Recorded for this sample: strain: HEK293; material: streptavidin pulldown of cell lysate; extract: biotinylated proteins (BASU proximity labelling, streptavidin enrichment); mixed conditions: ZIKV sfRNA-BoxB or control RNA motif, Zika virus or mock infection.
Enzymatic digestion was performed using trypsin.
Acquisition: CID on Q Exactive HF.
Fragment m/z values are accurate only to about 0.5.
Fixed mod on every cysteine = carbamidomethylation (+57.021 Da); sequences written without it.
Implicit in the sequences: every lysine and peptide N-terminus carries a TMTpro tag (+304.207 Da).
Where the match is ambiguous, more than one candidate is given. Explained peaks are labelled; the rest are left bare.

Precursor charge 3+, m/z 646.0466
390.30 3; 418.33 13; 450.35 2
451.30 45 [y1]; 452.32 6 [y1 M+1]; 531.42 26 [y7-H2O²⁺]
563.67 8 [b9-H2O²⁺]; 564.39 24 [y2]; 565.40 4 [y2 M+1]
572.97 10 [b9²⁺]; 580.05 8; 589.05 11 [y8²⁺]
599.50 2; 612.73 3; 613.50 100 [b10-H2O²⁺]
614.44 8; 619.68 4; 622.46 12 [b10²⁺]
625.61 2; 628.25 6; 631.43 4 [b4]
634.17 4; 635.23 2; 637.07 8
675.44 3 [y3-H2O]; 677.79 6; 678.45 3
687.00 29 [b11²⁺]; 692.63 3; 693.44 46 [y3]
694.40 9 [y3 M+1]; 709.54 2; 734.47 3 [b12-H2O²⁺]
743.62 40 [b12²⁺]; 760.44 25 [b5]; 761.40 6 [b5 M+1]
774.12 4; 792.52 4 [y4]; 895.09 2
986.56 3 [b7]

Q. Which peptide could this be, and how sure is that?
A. GGVLEPEGTVEIK
Reliability: firm, 99%
Close rivals: none found

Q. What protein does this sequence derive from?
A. Acetyl-CoA carboxylase 2 (ACACB, O00763), residues 2226 to 2238.